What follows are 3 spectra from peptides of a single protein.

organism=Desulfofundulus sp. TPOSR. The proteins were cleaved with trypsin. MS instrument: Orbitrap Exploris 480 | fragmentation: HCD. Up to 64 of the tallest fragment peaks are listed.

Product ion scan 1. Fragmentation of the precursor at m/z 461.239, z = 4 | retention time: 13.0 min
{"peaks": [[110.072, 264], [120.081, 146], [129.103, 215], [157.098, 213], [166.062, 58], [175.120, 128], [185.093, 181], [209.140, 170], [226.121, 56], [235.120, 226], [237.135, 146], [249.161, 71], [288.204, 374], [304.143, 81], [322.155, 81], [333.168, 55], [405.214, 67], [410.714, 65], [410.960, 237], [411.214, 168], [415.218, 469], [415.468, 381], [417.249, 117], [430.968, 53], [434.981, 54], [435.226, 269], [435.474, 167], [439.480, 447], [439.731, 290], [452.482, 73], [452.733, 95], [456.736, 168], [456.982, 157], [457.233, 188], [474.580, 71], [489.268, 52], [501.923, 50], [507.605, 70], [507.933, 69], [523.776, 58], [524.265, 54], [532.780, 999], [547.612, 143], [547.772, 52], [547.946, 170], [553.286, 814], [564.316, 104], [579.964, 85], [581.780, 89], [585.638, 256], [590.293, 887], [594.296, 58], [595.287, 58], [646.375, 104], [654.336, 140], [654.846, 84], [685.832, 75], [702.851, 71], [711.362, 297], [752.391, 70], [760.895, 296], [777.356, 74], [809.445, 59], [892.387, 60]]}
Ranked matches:
1. SPHVNKDSREQFEIR (99%)
Fragment annotation:
110.072	immonium H
120.081	immonium F
157.098	a2
175.120	y1
185.093	b2
209.140	internal HV-28
235.120	internal PH
237.135	internal HV
288.204	y2
304.143	b3-18
322.155	b3
411.214	y6(2+)
415.218	y13(4+)
415.468	y13(4+) iso1
417.249	y3
439.480	y14(4+)
439.731	y14(4+) iso1
456.736	precursor-18(4+)
456.982	precursor-17(4+)
457.233	precursor-17(4+) iso1
474.580	y11(3+)
489.268	y7(2+)
507.605	y12(3+)
523.776	y8-18(2+)
524.265	y8-17(2+)
532.780	y8(2+)
553.286	y13(3+)
564.316	y4
581.780	y9-17(2+)
585.638	y14(3+)
590.293	y9(2+)
654.336	y10(2+)
702.851	y11-17(2+)
711.362	y11(2+)
752.391	y12-17(2+)
760.895	y12(2+)

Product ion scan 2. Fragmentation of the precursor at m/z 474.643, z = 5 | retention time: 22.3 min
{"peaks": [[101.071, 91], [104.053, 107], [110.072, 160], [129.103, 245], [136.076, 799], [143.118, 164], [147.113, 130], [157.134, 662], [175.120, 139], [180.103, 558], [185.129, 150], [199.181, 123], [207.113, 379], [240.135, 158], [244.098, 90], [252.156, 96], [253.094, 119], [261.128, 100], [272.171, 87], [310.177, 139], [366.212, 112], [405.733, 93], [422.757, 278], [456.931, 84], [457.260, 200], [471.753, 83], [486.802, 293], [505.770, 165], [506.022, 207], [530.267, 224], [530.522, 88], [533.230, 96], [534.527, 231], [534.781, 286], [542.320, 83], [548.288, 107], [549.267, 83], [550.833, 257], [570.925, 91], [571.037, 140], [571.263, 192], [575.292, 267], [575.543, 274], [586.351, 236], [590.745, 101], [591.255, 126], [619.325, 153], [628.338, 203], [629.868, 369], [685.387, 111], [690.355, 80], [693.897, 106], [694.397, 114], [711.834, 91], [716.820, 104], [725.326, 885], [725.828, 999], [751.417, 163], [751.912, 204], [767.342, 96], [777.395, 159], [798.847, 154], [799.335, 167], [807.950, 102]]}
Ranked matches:
1. AYDHHMLDQSAQKIVETARR (99%)
Fragment annotation:
101.071	immonium Q
104.053	immonium M
110.072	immonium H
136.076	immonium Y
175.120	y1
207.113	a2
244.098	b4(2+)
252.156	y4(2+)
366.212	y6(2+)
422.757	y7(2+)
486.802	y8(2+)
542.320	y9-17(2+)
550.833	y9(2+)
586.351	y10(2+)
590.745	b10-18(2+)
628.338	y16(3+)
629.868	y11(2+)
685.387	y12-17(2+)
693.897	y12(2+)
694.397	y12(2+) iso1
751.417	y13(2+)
751.912	y13(2+) iso1
807.950	y14(2+)

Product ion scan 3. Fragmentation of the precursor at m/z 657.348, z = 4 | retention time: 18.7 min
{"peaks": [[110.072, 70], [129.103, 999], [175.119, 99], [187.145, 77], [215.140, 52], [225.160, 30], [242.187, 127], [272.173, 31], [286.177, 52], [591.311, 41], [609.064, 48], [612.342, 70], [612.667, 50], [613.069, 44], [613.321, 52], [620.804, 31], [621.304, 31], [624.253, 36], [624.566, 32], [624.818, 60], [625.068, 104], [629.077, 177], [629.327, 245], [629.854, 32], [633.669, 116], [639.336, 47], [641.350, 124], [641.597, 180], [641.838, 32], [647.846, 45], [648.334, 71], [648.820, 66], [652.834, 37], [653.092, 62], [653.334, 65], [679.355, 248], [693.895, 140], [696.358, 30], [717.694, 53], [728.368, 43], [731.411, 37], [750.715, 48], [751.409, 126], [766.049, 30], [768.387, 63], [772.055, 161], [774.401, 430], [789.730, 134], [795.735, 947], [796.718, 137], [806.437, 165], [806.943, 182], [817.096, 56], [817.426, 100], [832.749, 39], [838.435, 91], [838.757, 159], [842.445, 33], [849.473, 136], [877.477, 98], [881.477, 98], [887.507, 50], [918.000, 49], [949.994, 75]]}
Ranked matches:
1. LKAYDHHM(+15.99)LDQSAQKIVETARR (99%)
Fragment annotation:
110.072	immonium H
175.119	y1
225.160	b2-17
242.187	b2
591.311	b5
620.804	b10(2+)
621.304	b10(2+) iso1
629.077	y21(4+)
629.327	y21(4+) iso1
629.854	y11(2+)
633.669	y16(3+)
652.834	precursor-18(4+)
653.092	precursor-17(4+)
679.355	y17(3+)
693.895	y12(2+)
717.694	y18(3+)
728.368	b6
731.411	y6
751.409	y13(2+)
766.049	b20(3+)
772.055	y19(3+)
795.735	y20(3+)
838.435	y21(3+)
849.473	y15-64(2+)
881.477	y15(2+)
918.000	y16-64(2+)
949.994	y16(2+)

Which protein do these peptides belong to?
Small ribosomal subunit protein uS10 (rpsJ, A0A1M6G7F8, Desulfofundulus thermosubterraneus).

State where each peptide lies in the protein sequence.
LKAYDHHMLDQSAQKIVETARR (10-31), AYDHHMLDQSAQKIVETARR (12-31), SPHVNKDSREQFEIR (54-68).

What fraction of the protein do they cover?
37 of 102 residues, which is 36%.